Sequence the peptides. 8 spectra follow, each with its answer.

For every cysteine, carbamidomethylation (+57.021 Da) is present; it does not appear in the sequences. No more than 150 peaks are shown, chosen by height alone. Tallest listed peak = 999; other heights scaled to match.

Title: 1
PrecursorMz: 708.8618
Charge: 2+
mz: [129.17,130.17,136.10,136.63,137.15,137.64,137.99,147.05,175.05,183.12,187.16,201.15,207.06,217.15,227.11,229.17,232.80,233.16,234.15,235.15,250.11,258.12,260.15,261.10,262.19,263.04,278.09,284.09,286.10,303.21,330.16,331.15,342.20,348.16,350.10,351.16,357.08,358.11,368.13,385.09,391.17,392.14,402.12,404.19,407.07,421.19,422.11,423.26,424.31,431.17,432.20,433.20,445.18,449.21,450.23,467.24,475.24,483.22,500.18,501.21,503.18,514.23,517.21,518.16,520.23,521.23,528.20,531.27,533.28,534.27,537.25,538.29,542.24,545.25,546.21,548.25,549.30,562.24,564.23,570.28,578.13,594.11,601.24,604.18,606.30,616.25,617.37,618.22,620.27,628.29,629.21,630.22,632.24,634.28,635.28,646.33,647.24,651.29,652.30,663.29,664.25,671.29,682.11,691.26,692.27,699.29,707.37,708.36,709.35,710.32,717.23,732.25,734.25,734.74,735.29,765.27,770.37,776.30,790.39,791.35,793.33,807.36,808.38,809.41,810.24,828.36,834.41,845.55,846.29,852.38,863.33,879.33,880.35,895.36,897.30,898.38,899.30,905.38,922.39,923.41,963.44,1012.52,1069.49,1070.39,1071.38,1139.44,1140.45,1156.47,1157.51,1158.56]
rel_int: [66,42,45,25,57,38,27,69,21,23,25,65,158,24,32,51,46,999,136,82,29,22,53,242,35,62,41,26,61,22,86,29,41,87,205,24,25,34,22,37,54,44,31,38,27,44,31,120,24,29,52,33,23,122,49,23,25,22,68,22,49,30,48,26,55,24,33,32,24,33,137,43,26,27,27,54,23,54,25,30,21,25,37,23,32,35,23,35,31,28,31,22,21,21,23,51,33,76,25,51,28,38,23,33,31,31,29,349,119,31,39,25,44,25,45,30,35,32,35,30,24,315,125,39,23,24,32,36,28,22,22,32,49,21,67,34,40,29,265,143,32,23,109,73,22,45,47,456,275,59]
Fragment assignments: 136.10 is imm. Y, 147.05 is y1, 233.16 is a2, 260.15 is y2, 261.10 is b2, 330.16 is b3-H2O, 348.16 is b3, 423.26 is y3, 424.31 is y3 isotope, 467.24 is a4, 520.23 is y4-NH3, 521.23 is y4-NH3 isotope, 537.25 is y4, 538.29 is y4 isotope, 634.28 is y5-NH3, 651.29 is y5, 652.30 is y5 isotope, 790.39 is y7-NH3, 807.36 is y7, 808.38 is y7 isotope, 863.33 is b8-NH3, 880.35 is b8, 922.39 is y8, 923.41 is y8 isotope, 1069.49 is y9, 1070.39 is y9 isotope, 1140.45 is b10-NH3, 1156.47 is y10, 1157.51 is b10, 1158.56 is b10 isotope
Leading candidate: FISFDVGNNYLK
Chance of being right: 0.99
Explained intensity: 45%; Backbone bonds with an ion: 9 of 11; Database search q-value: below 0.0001

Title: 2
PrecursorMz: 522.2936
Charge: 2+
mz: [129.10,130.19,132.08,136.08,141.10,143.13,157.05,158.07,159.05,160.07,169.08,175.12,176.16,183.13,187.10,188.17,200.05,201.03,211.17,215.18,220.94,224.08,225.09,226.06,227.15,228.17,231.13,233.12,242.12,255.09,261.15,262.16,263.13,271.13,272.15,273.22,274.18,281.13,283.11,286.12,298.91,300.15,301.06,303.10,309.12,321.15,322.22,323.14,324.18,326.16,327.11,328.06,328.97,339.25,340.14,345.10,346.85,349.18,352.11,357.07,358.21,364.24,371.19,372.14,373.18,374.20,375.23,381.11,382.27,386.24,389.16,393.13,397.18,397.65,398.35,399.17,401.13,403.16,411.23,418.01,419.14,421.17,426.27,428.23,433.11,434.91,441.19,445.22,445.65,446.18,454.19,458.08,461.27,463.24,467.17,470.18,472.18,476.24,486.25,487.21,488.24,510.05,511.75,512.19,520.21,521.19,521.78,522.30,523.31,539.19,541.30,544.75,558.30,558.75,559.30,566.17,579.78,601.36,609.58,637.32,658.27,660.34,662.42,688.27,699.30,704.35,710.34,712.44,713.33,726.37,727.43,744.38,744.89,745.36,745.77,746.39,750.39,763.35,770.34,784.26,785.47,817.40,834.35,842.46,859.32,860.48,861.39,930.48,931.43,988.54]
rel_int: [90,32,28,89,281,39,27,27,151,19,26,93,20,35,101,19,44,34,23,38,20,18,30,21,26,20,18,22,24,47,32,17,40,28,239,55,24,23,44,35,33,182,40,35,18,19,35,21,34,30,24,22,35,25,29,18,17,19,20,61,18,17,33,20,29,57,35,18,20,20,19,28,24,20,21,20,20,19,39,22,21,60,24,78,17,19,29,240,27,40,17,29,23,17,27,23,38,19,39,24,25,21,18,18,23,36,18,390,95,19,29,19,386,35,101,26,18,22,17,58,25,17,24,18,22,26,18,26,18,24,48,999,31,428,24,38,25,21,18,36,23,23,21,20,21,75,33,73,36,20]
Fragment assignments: 157.05 is y1-H2O, 158.07 is y1-NH3, 159.05 is imm. W, 175.12 is y1, 272.15 is a2, 286.12 is y2-NH3, 300.15 is b2, 303.10 is y2, 374.20 is y3, 428.23 is y4-NH3, 445.22 is y4, 486.25 is b3, 541.30 is y5-NH3, 558.30 is y5, 744.38 is y6, 930.48 is y7, 931.43 is y7 isotope
Leading candidate: LWWLAAQR
Chance of being right: 0.99
Explained intensity: 36%; Backbone bonds with an ion: 7 of 7; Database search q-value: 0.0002

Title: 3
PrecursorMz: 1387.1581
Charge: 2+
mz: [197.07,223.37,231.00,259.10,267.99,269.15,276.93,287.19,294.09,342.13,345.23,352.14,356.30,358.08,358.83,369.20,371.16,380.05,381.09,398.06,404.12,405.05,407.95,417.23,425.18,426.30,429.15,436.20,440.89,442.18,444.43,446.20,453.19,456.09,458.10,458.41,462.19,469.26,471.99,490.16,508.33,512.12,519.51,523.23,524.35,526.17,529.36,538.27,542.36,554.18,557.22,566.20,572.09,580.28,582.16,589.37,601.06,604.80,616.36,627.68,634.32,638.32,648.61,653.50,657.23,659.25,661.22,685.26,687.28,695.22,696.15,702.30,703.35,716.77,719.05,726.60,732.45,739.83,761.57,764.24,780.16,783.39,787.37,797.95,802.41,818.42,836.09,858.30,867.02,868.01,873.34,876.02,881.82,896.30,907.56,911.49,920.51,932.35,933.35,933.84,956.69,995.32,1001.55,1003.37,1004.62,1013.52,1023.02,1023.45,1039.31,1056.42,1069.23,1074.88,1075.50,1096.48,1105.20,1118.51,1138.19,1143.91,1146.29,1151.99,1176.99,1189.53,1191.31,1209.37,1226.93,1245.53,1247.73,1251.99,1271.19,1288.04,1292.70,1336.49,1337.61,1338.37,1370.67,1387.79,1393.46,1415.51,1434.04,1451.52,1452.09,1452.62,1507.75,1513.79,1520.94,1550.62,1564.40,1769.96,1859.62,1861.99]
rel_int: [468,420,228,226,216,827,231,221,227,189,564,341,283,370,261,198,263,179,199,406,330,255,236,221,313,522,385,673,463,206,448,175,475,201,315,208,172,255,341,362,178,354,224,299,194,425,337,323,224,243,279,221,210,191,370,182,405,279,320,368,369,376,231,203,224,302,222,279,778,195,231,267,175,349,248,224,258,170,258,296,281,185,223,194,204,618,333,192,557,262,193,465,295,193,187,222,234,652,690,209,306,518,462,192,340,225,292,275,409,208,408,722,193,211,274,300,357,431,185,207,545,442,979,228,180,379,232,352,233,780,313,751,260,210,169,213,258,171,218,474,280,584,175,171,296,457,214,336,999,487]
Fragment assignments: 231.00 is a2, 259.10 is b2, 358.08 is b3, 453.19 is b4-H2O, 659.25 is a6, 687.28 is b6, 783.39 is b7-H2O, 881.82 is y14 2+, 896.30 is b8-H2O, 932.35 is y7, 1003.37 is y8, 1151.99 is y19 2+, 1189.53 is y9, 1336.49 is y10, 1337.61 is y10 isotope, 1451.52 is y11, 1550.62 is y12, 1859.62 is y15
Leading candidate: EEVLESNIPVLVDFWAPWCGPCR
Chance of being right: 0.90
Explained intensity: 15%; Backbone bonds with an ion: 12 of 22; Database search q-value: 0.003

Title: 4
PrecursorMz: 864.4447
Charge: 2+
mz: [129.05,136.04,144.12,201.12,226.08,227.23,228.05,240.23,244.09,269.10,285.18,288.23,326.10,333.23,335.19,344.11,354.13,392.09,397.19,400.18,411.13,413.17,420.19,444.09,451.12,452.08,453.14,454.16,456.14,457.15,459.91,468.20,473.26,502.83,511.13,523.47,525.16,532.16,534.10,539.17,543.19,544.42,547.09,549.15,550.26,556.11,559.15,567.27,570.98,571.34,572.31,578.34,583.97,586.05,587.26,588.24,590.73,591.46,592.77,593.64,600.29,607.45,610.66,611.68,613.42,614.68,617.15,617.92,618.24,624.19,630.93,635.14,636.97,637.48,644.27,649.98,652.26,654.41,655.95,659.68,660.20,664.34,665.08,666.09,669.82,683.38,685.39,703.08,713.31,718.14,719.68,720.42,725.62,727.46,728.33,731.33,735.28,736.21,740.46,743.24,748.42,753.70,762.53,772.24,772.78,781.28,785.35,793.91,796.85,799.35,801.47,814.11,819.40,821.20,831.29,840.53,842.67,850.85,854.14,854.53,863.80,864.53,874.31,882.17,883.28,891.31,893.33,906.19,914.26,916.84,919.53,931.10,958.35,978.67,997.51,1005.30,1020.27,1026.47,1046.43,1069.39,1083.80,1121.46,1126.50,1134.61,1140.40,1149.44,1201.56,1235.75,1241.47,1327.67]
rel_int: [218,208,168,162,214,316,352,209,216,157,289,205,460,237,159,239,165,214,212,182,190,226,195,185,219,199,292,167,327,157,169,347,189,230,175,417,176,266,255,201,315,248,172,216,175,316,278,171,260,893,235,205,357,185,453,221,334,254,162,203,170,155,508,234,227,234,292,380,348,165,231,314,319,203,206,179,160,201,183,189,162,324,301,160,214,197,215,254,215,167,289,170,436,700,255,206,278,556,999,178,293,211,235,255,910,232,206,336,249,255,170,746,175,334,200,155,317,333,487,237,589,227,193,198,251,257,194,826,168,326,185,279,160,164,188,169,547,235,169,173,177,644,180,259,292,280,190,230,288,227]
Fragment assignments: 144.12 is a2, 285.18 is b3, 571.34 is y5, 572.31 is y5 isotope, 713.31 is b7-H2O, 731.33 is b7, 997.51 is y9, 1026.47 is b10-H2O, 1126.50 is y10, 1241.47 is y11
Leading candidate: GNITTDEQANLPEVVK
Chance of being right: 0.90
Explained intensity: 7%; Backbone bonds with an ion: 5 of 15; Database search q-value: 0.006

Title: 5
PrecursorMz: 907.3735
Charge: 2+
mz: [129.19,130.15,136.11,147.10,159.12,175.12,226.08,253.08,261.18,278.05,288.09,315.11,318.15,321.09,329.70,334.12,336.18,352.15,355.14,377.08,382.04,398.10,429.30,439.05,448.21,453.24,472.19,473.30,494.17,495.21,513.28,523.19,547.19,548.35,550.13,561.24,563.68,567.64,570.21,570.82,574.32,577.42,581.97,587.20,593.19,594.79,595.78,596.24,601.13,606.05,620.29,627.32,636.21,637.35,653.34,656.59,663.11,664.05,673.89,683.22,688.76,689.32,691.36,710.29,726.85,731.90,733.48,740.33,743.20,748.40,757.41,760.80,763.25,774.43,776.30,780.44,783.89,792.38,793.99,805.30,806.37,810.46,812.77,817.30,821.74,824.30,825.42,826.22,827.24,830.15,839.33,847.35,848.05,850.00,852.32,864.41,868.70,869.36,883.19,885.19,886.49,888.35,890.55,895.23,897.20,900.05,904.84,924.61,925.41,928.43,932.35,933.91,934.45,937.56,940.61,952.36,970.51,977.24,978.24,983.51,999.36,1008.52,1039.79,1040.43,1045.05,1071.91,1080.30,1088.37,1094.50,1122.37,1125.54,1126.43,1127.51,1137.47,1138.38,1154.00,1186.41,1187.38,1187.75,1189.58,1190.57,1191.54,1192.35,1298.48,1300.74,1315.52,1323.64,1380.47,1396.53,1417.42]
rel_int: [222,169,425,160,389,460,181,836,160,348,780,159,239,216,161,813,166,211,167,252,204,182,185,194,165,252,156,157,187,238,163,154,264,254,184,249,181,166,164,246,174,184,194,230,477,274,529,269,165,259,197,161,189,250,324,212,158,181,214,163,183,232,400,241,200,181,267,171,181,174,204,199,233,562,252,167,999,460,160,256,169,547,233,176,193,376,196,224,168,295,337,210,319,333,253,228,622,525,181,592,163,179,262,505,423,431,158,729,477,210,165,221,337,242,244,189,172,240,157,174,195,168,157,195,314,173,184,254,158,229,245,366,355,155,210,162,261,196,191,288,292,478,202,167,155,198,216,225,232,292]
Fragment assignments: 136.11 is imm. Y, 175.12 is y1, 334.12 is b2, 377.08 is y3, 653.34 is y5, 740.33 is y6, 780.44 is b6-H2O, 869.36 is y7
Leading candidate: WM[Oxidation]TESFM[Oxidation]ESYLSDR
Chance of being right: 0.90
Explained intensity: 8%; Backbone bonds with an ion: 6 of 13; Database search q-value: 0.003

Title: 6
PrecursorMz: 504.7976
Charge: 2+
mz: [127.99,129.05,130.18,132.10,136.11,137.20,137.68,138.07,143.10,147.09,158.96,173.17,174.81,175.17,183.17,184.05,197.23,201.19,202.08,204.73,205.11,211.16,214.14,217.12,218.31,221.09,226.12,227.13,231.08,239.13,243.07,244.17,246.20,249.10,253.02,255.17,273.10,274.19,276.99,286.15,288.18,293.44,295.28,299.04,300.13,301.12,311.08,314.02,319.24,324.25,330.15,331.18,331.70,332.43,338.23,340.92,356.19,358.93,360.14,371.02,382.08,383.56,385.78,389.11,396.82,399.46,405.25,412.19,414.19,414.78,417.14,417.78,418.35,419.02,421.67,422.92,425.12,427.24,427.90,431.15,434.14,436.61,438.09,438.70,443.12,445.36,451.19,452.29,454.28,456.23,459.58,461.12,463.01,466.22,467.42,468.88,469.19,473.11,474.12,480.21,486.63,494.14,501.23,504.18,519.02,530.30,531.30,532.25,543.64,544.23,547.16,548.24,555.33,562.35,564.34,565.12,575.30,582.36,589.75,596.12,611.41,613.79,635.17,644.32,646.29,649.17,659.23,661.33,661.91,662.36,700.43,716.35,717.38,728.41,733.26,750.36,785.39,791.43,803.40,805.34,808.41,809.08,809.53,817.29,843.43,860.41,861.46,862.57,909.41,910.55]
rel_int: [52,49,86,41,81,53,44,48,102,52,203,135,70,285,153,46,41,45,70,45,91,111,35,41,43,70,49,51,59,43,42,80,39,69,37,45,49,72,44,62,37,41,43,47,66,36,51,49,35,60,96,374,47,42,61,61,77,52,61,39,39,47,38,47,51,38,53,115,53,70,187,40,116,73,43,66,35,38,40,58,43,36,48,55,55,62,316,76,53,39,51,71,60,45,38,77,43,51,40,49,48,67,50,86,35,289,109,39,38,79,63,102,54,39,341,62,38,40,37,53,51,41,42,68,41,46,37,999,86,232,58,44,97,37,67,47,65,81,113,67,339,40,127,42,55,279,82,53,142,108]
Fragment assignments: 136.11 is imm. Y, 173.17 is a2, 175.17 is y1, 183.17 is b2-H2O, 330.15 is b3-H2O, 331.18 is y5 2+, 451.19 is y3, 452.29 is y3 isotope, 530.30 is a5, 564.34 is y4, 661.33 is y5, 791.43 is y6-NH3, 808.41 is y6, 909.41 is y7
Leading candidate: VTFPILYR
Chance of being right: 0.99
Explained intensity: 31%; Backbone bonds with an ion: 6 of 7; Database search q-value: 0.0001

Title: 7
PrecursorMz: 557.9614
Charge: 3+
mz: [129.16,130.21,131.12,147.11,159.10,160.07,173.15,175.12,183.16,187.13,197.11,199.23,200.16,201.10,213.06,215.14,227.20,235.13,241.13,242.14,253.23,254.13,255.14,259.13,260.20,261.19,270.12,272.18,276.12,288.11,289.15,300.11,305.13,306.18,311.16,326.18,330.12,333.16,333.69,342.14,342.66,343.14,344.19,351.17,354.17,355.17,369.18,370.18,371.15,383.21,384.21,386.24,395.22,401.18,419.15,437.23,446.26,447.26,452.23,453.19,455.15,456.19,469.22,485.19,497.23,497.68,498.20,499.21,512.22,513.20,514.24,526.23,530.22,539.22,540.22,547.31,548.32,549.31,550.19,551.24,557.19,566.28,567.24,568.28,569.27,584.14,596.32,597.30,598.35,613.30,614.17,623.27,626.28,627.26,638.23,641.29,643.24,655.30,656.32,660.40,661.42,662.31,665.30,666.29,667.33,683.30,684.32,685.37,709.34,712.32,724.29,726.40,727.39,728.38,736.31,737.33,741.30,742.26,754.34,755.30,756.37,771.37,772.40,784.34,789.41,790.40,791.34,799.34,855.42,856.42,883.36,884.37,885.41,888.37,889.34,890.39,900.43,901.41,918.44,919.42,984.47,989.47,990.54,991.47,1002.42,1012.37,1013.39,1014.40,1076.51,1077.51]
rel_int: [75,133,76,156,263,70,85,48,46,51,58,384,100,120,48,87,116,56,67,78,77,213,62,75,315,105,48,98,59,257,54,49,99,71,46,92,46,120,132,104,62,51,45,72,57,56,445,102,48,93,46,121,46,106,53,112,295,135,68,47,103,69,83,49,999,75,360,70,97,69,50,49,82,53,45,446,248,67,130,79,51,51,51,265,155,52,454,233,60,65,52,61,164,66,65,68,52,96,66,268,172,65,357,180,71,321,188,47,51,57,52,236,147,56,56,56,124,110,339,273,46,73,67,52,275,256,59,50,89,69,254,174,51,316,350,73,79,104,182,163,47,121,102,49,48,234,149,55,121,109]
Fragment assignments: 147.11 is y1, 159.10 is imm. W, 254.13 is b2, 260.20 is y2, 342.14 is b6 2+, 351.17 is b3-H2O, 369.18 is b3, 370.18 is b3 isotope, 446.26 is y3, 469.22 is a4, 497.23 is b4, 547.31 is y4, 568.28 is a5, 596.32 is b5, 597.30 is b5 isotope, 655.30 is a6, 660.40 is y5, 665.30 is b6-H2O, 683.30 is b6, 684.32 is b6 isotope, 754.34 is b7, 771.37 is y6-H2O, 789.41 is y6, 883.36 is b8, 884.37 is b8 isotope, 901.41 is y7-NH3, 918.44 is y7, 989.47 is y8, 1012.37 is b9, 1013.39 is b9 isotope, 1076.51 is y9
Leading candidate: RPDQVSAEEITWLK
Chance of being right: 0.99
Explained intensity: 41%; Backbone bonds with an ion: 12 of 13; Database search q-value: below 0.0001

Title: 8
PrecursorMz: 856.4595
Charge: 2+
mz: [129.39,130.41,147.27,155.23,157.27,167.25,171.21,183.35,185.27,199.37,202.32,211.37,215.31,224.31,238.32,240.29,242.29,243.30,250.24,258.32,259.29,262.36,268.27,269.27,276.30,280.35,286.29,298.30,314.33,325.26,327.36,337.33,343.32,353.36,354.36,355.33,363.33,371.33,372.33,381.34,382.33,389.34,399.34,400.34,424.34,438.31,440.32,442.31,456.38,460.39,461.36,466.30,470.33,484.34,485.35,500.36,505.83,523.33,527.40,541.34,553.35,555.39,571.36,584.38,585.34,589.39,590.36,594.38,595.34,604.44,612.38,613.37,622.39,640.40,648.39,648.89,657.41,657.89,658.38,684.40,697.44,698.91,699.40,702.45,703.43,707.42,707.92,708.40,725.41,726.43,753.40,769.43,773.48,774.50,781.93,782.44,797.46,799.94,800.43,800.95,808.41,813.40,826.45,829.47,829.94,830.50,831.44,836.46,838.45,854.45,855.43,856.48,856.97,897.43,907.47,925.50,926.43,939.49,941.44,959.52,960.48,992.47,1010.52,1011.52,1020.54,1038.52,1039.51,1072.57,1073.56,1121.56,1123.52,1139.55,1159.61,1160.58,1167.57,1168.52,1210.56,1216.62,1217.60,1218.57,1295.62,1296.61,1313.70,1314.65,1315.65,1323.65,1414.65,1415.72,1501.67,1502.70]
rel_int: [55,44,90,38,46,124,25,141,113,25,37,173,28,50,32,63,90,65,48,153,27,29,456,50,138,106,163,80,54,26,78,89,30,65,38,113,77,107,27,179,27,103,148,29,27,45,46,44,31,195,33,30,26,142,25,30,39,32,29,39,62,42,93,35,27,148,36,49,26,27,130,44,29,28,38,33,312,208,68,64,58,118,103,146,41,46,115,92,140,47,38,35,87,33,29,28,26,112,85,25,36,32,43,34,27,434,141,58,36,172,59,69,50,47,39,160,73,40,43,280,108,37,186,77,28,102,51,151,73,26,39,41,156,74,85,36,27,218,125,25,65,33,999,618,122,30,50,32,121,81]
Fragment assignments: 147.27 is y1, 276.30 is y2, 298.30 is b3, 371.33 is a4 or y3-H2O, 381.34 is b4-H2O, 382.33 is b4-H2O isotope, 389.34 is y3, 399.34 is b4, 400.34 is b4 isotope, 442.31 is y4-H2O, 460.39 is y4, 461.36 is y4 isotope, 553.35 is b6, 571.36 is y5-H2O or y11-H2O 2+, 589.39 is y5, 590.36 is y5 isotope, 612.38 is a7, 622.39 is b7-H2O, 640.40 is b7, 657.41 is y13 2+, 684.40 is y6-H2O, 698.91 is y14-H2O 2+, 702.45 is y6, 703.43 is y6 isotope, 707.92 is y14 2+, 725.41 is a8, 753.40 is b8, 773.48 is y7, 774.50 is y7 isotope, 799.94 is y16 2+, 830.50 is y8, 831.44 is y8 isotope, 854.45 is a9, 939.49 is b10, 959.52 is y9, 960.48 is y9 isotope, 992.47 is b11-H2O, 1010.52 is b11, 1011.52 is b11 isotope, 1072.57 is y10, 1073.56 is y10 isotope, 1123.52 is b12, 1159.61 is y11, 1160.58 is y11 isotope, 1216.62 is y12, 1217.60 is y12 isotope, 1313.70 is y13, 1314.65 is y13 isotope, 1323.65 is b14, 1501.67 is y15, 1502.70 is y15 isotope
Leading candidate: IPSTPGSLEGALEALEK
Chance of being right: 0.99
Explained intensity: 54%; Backbone bonds with an ion: 16 of 16; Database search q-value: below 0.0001

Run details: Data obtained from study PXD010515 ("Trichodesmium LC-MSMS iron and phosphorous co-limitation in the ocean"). Species sampled: Trichodesmium erythraeum IMS101. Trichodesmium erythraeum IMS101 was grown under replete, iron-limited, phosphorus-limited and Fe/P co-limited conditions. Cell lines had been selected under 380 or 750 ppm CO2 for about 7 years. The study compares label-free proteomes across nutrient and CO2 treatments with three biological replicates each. Experimental condition: strain: IMS101. The proteins underwent trypsin digestion. Mass spectrometer: Orbitrap Fusion. Fragments were measured at unit resolution, so match them within 0.5 m/z.